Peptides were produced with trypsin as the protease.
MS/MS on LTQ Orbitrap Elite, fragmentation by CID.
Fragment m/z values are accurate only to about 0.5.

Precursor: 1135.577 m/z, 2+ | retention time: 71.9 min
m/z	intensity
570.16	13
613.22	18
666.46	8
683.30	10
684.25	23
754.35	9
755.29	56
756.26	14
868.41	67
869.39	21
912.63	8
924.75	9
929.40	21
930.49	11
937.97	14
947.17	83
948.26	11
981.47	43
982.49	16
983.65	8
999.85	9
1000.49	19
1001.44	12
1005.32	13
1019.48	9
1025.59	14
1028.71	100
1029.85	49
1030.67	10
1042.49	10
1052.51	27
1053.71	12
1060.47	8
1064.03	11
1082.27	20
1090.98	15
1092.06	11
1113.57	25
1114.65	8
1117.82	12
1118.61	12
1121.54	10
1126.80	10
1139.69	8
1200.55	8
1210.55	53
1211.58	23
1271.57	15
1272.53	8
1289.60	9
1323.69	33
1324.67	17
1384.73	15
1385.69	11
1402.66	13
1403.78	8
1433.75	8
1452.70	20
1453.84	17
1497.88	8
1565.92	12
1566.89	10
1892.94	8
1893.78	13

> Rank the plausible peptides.
ITYPDDLELASAILAAHGSGGGAA [0.99]

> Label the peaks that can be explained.
ion	m/z
y22^2+	1028.71
y21^2+	947.17
y11	868.41
y10	755.29
y15	1210.55
y12	981.47
y16	1323.69
y13	1052.51
b10-H2O	1113.57
y9	684.25
y15 iso1	1211.58
b8-H2O	929.40
y11 iso1	869.39
y17	1452.70
y8	613.22
y16 iso1	1324.67
y17 iso1	1453.84
y12 iso1	982.49
b23^2+	1090.98
b12-H2O	1271.57
b13-H2O	1384.73
y10 iso1	756.26
y14^2+	570.16
b13	1402.66
y13 iso1	1053.71
y18	1565.92
b8-H2O iso1	930.49
b13-H2O iso1	1385.69
b9-H2O	1042.49
y18 iso1	1566.89
y14-H2O	1121.54
parent-H2O^2+	1126.80
b12	1289.60
y21	1892.94
b9	1060.47
b12-H2O iso1	1272.53
b13 iso1	1403.78
b10-H2O iso1	1114.65
b14-H2O	1497.88
y14	1139.69
b11-H2O	1200.55

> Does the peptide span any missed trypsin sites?
No, none.

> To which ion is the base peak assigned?
m/z: 1028.71 | Ion: y22^2+ | Description: the last 22 residues (YPDDLELASAILAAHGSGGGAA), charge 2+

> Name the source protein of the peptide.
2-C-methyl-D-erythritol 4-phosphate cytidylyltransferase (ispD, A0A1E7YNF9), residues 217 to 240 (not unique: other genes encoding it, 1).